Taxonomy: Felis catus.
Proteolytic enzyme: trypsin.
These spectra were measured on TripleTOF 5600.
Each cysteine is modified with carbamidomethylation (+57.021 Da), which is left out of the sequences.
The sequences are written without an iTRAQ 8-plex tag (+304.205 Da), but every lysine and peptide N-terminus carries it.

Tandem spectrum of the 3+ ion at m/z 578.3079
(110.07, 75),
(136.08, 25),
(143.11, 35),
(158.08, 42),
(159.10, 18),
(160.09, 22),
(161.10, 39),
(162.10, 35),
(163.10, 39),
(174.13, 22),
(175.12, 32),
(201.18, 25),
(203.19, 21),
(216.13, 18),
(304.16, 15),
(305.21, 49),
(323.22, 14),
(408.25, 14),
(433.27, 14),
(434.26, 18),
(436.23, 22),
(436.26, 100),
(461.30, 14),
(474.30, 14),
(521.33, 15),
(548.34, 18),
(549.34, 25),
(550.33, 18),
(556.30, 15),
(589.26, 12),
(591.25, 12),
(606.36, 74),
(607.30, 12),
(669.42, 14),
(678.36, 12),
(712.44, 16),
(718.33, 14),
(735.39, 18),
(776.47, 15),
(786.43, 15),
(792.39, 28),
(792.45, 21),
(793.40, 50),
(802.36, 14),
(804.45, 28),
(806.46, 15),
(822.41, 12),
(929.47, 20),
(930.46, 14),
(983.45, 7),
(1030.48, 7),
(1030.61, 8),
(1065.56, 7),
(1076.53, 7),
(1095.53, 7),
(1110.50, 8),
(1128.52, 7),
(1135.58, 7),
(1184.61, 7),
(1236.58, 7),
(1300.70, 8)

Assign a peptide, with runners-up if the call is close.
MIGPTHGQMTVTR (99%)

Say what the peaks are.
{"436.26": "b1", "110.07": "immonium H", "606.36": "b3", "305.21": "whole tag", "175.12": "y1", "804.45": "b5", "549.34": "b2", "929.47": "y8", "735.39": "y6", "304.16": "y5 2+", "408.25": "a1"}

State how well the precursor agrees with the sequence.
The error is -2.8 ppm, given a calculated m/z of 578.3095.

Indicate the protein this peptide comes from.
Tyrosine-protein kinase (JAK1, A0ABI7Z7G7), residues 1090 to 1102.

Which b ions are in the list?
b1, b2, b3 and b5.

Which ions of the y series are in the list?
y1, y5, y6 and y8.